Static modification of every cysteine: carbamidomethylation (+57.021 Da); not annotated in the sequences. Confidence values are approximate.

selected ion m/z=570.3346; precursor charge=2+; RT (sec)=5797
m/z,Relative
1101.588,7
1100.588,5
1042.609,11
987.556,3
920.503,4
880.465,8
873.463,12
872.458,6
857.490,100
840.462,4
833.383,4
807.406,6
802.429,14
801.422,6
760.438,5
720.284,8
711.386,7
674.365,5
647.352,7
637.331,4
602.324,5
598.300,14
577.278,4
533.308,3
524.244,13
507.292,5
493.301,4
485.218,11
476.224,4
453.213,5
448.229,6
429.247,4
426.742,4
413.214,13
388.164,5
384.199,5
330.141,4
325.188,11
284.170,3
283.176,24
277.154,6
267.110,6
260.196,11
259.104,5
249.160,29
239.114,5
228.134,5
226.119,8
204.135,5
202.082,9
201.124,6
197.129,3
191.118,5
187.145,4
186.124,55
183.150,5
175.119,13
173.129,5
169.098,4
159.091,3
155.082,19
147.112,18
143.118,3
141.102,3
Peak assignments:
ion	m/z
y1	147.112
b2	155.082
y2	260.196
b3	283.176
internal PLN	325.188
b7 2+	384.199
internal LNC	388.164
y7 2+	429.247
internal PLNC	485.218
y8 2+	493.301
y4	533.308
internal PLNCI	598.300
y5	647.352
internal PLNCII	711.386
y6	760.438
y7-NH3	840.462
y7	857.490
b8	880.465
y9	1042.609
Putative peptide: PGKPLNCIIK [almost certain]
PTMs: only the fixed ones
Formula: C51H90N14O13S
Theoretical neutral mass: 1138.6533 Da
Precursor error: +1.2 ppm
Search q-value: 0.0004
Species: Rattus norvegicus
Precursor neutral mass: 1138.655 Da
Specificity: one end was not made by the enzyme
Residues the ladder does not order: none

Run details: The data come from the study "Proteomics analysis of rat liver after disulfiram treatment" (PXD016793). The sample material stems from Rattus norvegicus. Experimental condition: strain: Sprague-Dawley; material: liver; treatment: none (standard diet alone); dose: 0 mg/kg body weight; medium: standard diet; time: 12 weeks. Proteolysis: trypsin. Precursors were fragmented using HCD; instrument: Q Exactive.